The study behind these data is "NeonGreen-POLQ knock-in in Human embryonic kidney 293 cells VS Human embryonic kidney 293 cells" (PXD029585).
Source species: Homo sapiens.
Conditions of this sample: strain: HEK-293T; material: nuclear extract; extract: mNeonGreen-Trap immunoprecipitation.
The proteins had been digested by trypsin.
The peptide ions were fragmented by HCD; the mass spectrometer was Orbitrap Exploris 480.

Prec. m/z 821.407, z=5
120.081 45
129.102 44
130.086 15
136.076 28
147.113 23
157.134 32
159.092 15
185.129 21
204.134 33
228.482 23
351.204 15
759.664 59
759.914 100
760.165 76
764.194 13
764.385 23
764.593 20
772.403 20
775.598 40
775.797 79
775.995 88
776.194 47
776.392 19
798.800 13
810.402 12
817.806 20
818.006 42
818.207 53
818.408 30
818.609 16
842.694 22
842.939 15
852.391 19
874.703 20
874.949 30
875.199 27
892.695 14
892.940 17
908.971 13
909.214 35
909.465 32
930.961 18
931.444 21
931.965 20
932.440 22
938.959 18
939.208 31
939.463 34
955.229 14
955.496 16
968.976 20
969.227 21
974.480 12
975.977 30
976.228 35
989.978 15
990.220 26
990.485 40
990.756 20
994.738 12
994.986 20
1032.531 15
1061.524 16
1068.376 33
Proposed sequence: GGDGPSHESEDFPRPLVTLPGRQPQQRPWWTGWFGK
Probability correct: 0.60
Close rivals: anything else, 0.40
Labelled peaks:
147.11 y1
204.13 y2
351.20 y3
775.60 y33^5
1068.38 b11
129.10 y1-H2O
130.09 y1-NH3
892.94 y14-NH3^2
817.81 p-H2O^5
818.01 p-NH3^5
120.08 imm F
159.09 imm W
775.80 y33^5 M+1
776.00 y33^5 M+2
776.19 y33^5 M+3
818.21 p-NH3^5 M+1
818.41 p-NH3^5 M+2
818.61 p-NH3^5 M+3